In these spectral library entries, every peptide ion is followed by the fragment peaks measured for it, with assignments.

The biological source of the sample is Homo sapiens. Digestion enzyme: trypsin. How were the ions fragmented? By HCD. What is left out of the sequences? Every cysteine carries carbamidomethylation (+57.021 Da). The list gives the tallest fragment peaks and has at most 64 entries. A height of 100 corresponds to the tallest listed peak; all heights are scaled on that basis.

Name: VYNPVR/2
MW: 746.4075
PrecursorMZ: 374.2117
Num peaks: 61
110.072 1
126.056 8
129.103 11
130.087 8
136.076 57 imm Y
147.113 22
155.081 3
157.134 3
173.092 6
175.120 18 y1
194.027 2
197.129 1 internal PV
199.058 64
199.181 8
201.087 7
215.138 1
218.151 1
227.175 3
235.145 72 a2
260.197 3
263.140 17 b2
270.977 5
278.115 5 internal YN
285.010 5
286.011 7
287.008 20
288.008 13
288.205 1
289.007 4
304.161 2
310.178 5
311.178 5
319.075 4
321.072 2
329.185 1
353.231 1 y3-18
354.213 2 y3-17
355.073 2
356.072 13
357.069 29
358.070 38
359.067 13
371.241 38 y3
377.184 2 b3
403.232 2
409.246 7
435.202 7
460.272 2
467.275 2 y4-18
468.258 14 y4-17
485.285 100 y4
496.252 1
503.295 2
548.289 17
558.248 1
561.323 1
602.263 5
603.269 17
632.359 1
648.349 28 y5
659.313 5
Posterior probability: 0.85

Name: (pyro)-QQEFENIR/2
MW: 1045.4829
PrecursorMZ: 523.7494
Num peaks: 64
84.045 28 a1
84.081 10
86.097 100 imm L/I
102.055 19 imm E
110.071 9
120.081 66 imm F
129.066 24
129.102 22
136.076 25
143.118 5
147.113 15
171.112 10
172.047 6
175.119 31 y1
185.165 9
195.076 8
197.128 20
212.102 20 a2
213.159 5
221.128 13
231.113 6
233.164 7
235.144 18
240.098 67 b2
249.124 10 internal EF-28
251.150 8
261.157 6
264.135 7
266.149 5 y4^2
272.124 10
277.118 6 internal EF
288.202 14 y2
301.060 7
310.211 7
312.190 12
323.147 9
341.144 7 a3
349.223 6
350.212 6
352.113 14 b3-17
369.140 38 b3
402.245 40 y3
453.176 10
513.278 11 y4-18
514.267 12
531.287 55 y4
545.774 5
555.283 12
593.232 8
659.371 15
660.367 21
670.321 9
678.356 47 y5
699.414 15
730.408 14
773.446 6
784.353 10
785.343 5
789.385 8 y6-18
800.461 10
807.399 28 y6
877.471 7
934.496 20
935.482 5
Posterior probability: 0.99

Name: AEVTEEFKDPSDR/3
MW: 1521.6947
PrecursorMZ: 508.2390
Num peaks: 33
101.071 7
102.056 53 imm E
110.071 37
120.081 32 imm F
129.102 29
136.076 30
155.082 13
173.092 85 a2
173.129 10 internal VT-28
175.119 39 y1
187.108 12
196.027 9
201.086 56 b2
201.123 26 internal VT
215.864 9
259.092 9 internal EE
271.229 8
409.702 10
448.415 8
455.618 10
474.231 100 y4
488.221 11 y8-18^2
497.236 11 y8^2
538.814 9
541.566 9
561.761 30 y9^2
589.251 13 y5
612.277 16 y10^2
661.815 13 y11^2
717.344 15 y6
776.728 14
864.426 16 y7
1505.650 9
Posterior probability: 0.99